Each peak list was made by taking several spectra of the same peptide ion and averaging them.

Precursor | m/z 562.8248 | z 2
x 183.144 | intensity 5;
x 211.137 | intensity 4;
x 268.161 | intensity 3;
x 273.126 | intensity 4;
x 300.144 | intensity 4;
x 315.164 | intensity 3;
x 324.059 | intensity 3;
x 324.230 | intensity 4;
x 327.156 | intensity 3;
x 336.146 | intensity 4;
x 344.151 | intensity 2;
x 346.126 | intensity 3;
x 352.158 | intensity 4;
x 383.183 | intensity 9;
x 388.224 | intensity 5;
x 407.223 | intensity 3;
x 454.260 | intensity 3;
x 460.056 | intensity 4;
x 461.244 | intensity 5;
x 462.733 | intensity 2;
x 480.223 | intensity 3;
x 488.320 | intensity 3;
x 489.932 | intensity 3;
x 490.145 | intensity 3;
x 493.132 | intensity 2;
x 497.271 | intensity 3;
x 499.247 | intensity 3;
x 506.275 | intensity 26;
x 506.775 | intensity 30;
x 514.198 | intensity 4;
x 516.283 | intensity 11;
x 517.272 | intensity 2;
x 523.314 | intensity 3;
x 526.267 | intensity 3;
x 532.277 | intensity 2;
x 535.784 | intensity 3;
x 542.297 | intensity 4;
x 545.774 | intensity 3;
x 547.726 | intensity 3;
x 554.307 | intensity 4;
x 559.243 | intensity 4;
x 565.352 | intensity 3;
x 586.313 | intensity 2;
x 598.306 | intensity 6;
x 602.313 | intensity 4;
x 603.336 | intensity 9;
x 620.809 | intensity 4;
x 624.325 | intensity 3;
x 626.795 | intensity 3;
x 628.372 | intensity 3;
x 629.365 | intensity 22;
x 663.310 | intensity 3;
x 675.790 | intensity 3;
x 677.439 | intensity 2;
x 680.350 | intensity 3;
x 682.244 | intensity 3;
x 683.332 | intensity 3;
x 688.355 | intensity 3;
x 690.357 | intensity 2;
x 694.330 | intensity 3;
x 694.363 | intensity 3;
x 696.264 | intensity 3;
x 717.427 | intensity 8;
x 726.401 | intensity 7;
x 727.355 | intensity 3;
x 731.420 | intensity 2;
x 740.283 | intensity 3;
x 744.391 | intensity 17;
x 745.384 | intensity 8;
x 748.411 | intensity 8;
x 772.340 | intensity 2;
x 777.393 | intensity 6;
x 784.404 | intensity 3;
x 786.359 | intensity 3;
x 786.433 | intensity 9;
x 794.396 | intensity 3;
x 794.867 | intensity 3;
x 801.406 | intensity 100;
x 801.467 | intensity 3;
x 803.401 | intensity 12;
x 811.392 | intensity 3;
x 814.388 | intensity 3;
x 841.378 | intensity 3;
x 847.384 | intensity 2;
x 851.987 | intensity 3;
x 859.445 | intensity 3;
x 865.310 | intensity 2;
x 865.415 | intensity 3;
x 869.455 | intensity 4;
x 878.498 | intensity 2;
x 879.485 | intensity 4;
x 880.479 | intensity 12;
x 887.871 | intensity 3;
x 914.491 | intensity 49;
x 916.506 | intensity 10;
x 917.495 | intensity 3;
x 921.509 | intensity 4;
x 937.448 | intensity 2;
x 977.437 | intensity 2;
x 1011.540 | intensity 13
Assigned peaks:
388.224: y4
516.283: y5 +Q
629.365: y6 +I
744.391: y7 +D
801.406: y8 +G
914.491: y9 +L
1011.540: y10 +P
506.275: y10 2+
211.137: b2 +LP
324.230: b3 +L
879.485: b9
499.247: y5-NH3
727.355: y7-NH3
497.271: y10-H2O 2+
183.144: a2
554.307: p-NH3 2+
268.161: int PLG
383.183: int PLGD
624.325: int PLGDIQ
506.775: y10 2+ iso1
745.384: y7 iso1
Likeliest peptide: LPLGDIQAAAR
Conf.: 0.99
Mods: none
Formula: C49H85N15O15
Theoretical neutral mass: 1123.6350 Da
Bonds covered: 8 of 10
Order taken from the database: A10-R11

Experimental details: Sample source (organism): Zea mays. Peptides were fragmented with CID.